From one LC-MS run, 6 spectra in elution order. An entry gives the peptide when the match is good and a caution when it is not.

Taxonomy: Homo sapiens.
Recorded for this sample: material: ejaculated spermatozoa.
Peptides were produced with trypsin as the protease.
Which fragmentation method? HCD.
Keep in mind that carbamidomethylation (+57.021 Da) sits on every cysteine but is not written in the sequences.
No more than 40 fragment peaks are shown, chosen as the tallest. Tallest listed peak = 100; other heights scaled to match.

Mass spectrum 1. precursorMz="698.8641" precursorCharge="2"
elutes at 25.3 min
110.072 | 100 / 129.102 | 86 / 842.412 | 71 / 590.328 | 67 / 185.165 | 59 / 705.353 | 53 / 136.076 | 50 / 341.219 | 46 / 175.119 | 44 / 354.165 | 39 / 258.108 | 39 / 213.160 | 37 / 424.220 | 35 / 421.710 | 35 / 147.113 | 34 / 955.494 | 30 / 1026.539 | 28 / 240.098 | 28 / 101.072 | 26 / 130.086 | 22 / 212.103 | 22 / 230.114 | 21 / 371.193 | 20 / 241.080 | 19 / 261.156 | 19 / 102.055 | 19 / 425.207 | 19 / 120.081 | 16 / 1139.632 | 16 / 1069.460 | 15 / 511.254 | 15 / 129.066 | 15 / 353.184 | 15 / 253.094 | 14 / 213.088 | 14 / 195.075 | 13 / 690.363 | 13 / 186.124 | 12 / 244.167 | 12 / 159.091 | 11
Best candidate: QELAIHDSLTNR (0.99)
PTMs: none
Chemical formula: C58H97N19O21
Observed mass: 1395.714 Da
Order not fixed by the main ion series: Q1-E2, S8-N11
Peak assignments: 101.07 [a1]; 102.06 [imm E]; 110.07 [imm H]; 175.12 [y1]; 230.11 [a2]; 240.10 [b2-H2O]; 241.08 [b2-NH3]; 253.09 [int. HD]; 258.11 [b2]; 353.18 [y6²⁺]; 354.17 [b3-NH3]; 371.19 [b3]; 421.71 [y7²⁺]; 424.22 [b4-H2O]; 425.21 [b4-NH3]; 590.33 [y5]; 705.35 [y6]; 842.41 [y7]; 955.49 [y8]; 1026.54 [y9]

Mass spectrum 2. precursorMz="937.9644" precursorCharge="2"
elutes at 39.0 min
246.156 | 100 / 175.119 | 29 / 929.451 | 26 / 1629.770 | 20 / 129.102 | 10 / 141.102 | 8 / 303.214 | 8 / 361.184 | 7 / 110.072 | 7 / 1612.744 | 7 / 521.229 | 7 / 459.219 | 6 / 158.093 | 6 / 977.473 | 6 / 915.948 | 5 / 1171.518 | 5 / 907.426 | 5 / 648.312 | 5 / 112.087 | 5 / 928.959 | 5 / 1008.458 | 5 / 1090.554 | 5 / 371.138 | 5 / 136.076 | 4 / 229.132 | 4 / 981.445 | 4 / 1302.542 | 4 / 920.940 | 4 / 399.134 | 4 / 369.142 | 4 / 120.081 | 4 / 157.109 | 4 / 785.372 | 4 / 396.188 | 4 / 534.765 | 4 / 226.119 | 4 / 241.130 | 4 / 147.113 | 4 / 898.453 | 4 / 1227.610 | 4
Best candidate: RETFNHLTSWLEDAR (0.90)
PTMs: none
Chemical formula: C82H123N25O26
Observed mass: 1873.914 Da
Order not fixed by the main ion series: R1-N5, T8-E12
Peak assignments: 110.07 [imm H]; 112.09 [imm R-NH3]; 120.08 [imm F]; 157.11 [y1-H2O]; 158.09 [y1-NH3]; 175.12 [y1]; 229.13 [y2-NH3]; 246.16 [y2]; 361.18 [y3]; 534.77 [b9-H2O²⁺]; 648.31 [b5]; 785.37 [b6]; 898.45 [b7]; 928.96 [p-H2O²⁺]; 929.45 [p-NH3²⁺]; 977.47 [y8]; 1090.55 [y9]; 1227.61 [y10]; 1612.74 [b13-NH3]; 1629.77 [b13]

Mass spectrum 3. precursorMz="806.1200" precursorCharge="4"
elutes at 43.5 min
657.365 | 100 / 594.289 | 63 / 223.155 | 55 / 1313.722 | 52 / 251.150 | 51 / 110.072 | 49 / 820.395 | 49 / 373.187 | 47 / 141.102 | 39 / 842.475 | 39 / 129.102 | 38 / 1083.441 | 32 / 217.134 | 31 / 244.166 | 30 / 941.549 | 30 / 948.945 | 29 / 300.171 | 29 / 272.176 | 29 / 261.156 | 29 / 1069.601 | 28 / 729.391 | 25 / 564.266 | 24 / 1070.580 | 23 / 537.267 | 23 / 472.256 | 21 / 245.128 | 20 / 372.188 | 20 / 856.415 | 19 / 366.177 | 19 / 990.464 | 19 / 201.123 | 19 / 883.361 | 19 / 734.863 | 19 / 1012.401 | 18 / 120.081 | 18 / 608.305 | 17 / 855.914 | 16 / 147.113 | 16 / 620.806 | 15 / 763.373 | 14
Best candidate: HIDIDPNNAHILDGNAADLQAECDAFENK with an M+1 precursor (0.80); else HIDIDPNNAHILDGNAADLQ[Deamidated]AECDAFENK (0.10)
Observed mass: 3220.451 Da (M+1 peak)
Peak assignments for the first candidate: 110.07 [imm H]; 120.08 [imm F]; 129.10 [y1-H2O]; 147.11 [y1]; 223.16 [a2]; 251.15 [b2]; 261.16 [y2]; 366.18 [b3]; 372.19 [y3-H2O]; 537.27 [y4]; 564.27 [b10²⁺]; 594.29 [b5]; 608.31 [y5]; 620.81 [b11²⁺]; 734.86 [b13²⁺]; 763.37 [b14²⁺]; 820.40 [b15²⁺]; 855.91 [b16²⁺]; 856.42 [b16²⁺ iso1]; 883.36 [y7]; 948.95 [b18²⁺]; 990.46 [b9]; 1012.40 [y8]; 1083.44 [y9]

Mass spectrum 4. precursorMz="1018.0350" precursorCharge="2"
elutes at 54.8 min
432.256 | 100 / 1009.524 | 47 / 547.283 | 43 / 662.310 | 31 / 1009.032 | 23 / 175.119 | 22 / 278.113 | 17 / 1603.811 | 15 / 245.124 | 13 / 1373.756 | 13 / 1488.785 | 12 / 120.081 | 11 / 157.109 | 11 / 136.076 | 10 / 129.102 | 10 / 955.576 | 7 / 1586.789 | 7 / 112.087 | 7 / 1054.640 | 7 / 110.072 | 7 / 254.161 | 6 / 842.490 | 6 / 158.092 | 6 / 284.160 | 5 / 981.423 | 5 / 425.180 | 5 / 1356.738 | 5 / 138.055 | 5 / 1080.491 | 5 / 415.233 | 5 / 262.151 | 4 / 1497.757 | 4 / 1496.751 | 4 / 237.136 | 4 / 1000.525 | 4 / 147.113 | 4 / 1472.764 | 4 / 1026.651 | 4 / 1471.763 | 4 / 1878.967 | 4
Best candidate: RPFGISALIVGFDDDGISR (0.99)
PTMs: none
Chemical formula: C91H143N25O28
Observed mass: 2034.055 Da
Order not fixed by the main ion series: F3-L8, G11-D13, G16-I17
Peak assignments: 112.09 [imm R-NH3]; 120.08 [imm F]; 157.11 [y1-H2O]; 158.09 [y1-NH3]; 175.12 [y1]; 237.14 [b2-NH3]; 245.12 [y2-NH3]; 254.16 [b2]; 262.15 [y2]; 415.23 [y4-NH3]; 432.26 [y4]; 547.28 [y5]; 662.31 [y6]; 842.49 [b8]; 955.58 [b9]; 981.42 [y9]; 1009.03 [p-H2O²⁺]; 1009.52 [p-NH3²⁺]; 1026.65 [a10]; 1054.64 [b10]; 1080.49 [y10]; 1356.74 [b13-NH3]; 1373.76 [b13]; 1471.76 [b14-NH3]; 1472.76 [b14-NH3 iso1]; 1488.79 [b14]; 1586.79 [b15-NH3]; 1603.81 [b15]; 1878.97 [y18]

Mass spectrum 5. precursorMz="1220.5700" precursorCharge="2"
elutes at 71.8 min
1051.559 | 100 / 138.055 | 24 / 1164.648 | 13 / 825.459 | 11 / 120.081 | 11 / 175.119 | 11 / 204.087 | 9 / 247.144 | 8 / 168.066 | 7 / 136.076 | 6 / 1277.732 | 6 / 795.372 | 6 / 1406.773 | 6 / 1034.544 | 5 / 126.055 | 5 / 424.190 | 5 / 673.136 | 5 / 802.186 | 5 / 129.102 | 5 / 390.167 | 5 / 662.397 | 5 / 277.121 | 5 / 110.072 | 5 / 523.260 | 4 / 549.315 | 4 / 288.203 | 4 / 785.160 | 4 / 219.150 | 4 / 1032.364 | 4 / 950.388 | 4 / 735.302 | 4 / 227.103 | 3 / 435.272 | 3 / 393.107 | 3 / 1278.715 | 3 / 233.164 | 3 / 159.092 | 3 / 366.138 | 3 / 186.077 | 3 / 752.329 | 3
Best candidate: [Carbamyl]-DLIMDNCEELIPEYLNFIR (0.90)
PTMs: carbamylation on the N-terminus
Chemical formula: C107H166N26O35S2
Observed mass: 2439.125 Da
Order not fixed by the main ion series: D1-E8, P12-E13
Peak assignments: 120.08 [imm F]; 136.08 [imm Y]; 175.12 [y1]; 227.10 [int. PE]; 288.20 [y2]; 390.17 [int. PEY]; 435.27 [y3]; 549.32 [y4]; 662.40 [y5]; 825.46 [y6]; 1034.54 [y8-NH3]; 1051.56 [y8]; 1164.65 [y9]; 1277.73 [y10]; 1406.77 [y11]

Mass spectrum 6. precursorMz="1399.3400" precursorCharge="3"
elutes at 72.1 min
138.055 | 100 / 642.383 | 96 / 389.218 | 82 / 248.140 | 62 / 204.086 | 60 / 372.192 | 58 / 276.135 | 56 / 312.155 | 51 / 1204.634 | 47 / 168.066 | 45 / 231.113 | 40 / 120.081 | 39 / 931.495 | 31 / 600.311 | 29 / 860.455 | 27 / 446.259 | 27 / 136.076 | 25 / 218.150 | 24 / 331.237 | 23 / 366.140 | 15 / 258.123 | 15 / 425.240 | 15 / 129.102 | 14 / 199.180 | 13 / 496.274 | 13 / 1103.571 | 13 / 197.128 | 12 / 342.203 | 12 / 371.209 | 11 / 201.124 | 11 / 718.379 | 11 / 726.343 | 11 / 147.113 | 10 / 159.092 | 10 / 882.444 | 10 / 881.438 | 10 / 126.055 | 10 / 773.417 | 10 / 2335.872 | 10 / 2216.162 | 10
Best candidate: QFLLDSGYFSDNILCHFCASM[Oxidation]ISGLVTTAASMPVDIAK (0.90)
PTMs: oxidation on M21
Chemical formula: C185H287N45O58S4
Observed mass: 4194.998 Da
Order not fixed by the main ion series: Q1-F2, L4-V26, T28-A29, P33-V34
Peak assignments: 120.08 [imm F]; 129.10 [y1-H2O]; 136.08 [imm Y]; 147.11 [y1]; 197.13 [int. PV]; 201.12 [y2-NH3]; 218.15 [y2]; 248.14 [a2]; 258.12 [b2-H2O]; 276.14 [b2]; 312.16 [int. PVD]; 331.24 [y3]; 342.20 [int. LLD]; 371.21 [b3-H2O]; 372.19 [b3-NH3]; 389.22 [b3]; 425.24 [int. PVDI]; 446.26 [y4]; 496.27 [int. PVDIA]; 600.31 [b5-NH3]; 642.38 [y6]; 773.42 [y7]; 860.46 [y8]; 931.50 [y9]; 1103.57 [y11]; 1204.63 [y12]